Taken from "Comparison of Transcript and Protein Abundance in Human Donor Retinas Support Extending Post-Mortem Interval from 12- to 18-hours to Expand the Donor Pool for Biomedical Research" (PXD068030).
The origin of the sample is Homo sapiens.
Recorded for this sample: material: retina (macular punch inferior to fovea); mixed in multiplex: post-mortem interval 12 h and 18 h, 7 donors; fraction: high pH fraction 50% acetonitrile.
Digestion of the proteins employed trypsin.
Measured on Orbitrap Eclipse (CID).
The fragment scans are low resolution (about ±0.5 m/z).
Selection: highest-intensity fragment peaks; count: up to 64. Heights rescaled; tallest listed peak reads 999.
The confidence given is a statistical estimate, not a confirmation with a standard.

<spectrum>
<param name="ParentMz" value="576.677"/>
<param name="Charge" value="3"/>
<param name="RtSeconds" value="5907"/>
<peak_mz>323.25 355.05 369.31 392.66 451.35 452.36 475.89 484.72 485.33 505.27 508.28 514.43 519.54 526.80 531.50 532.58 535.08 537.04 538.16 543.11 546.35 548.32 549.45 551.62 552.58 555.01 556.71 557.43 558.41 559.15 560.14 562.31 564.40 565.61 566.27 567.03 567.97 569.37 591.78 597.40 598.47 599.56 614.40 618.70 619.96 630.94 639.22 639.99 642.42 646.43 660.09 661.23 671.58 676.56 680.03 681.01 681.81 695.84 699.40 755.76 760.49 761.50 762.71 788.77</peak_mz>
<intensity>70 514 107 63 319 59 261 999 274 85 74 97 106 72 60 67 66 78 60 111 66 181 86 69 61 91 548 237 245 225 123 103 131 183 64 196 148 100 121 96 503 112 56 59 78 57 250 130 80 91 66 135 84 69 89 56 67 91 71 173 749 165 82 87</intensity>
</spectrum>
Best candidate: [TMTpro]-WGLVPSWFK[TMTpro] - 99%
Formula: C74[13C]14H128N14[15N]4O17
Matched intensity: 32%
Bond coverage: 4 of 8
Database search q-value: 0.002
Source protein: Abasic site processing protein HMCES (HMCES, Q96FZ2)
Organism: Homo sapiens
Precursor neutral mass: 1727.009 Da
Residues the ladder does not order: W1-G2, L3-V4, P5-W7
Peak assignments:
451.35,y1
452.36,y1 isotope
484.72,y5²⁺
548.32,b2
549.45,b2 isotope
598.47,y2
599.56,y2 isotope
760.49,b4
761.50,b4 isotope